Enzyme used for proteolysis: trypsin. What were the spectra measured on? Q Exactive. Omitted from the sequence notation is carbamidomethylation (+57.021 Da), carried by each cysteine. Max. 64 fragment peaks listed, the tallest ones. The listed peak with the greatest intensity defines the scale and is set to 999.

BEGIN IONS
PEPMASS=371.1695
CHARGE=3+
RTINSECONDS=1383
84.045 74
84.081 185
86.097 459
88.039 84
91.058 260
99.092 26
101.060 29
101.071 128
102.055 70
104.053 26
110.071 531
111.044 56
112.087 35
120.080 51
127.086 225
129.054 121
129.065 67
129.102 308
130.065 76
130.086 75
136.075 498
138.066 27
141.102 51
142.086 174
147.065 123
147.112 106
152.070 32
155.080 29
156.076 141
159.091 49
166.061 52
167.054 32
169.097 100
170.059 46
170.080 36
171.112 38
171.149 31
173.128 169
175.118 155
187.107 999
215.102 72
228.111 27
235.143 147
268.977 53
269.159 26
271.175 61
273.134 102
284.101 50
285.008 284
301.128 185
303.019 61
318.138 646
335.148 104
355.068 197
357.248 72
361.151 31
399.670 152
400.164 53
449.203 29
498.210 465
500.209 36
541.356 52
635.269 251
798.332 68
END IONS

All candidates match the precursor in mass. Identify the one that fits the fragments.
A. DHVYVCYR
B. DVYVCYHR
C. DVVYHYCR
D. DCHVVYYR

Option C: DVVYHYCR. In terms of matched b and y ions, the counts are 2 for A, 5 for B, 9 for C and 1 for D.

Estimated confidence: very high
Peak assignments: {"a1": 88.039, "immonium H": 110.071, "immonium R-NH3": 112.087, "immonium Y": 136.075, "y1": 175.118, "a2": 187.107, "b2": 215.102, "int YH-CO": 273.134, "int YH": 301.128, "y4++": 318.138, "y2": 335.148, "y5++": 399.670, "y6++": 449.203, "y3": 498.210, "y4": 635.269, "y5": 798.332}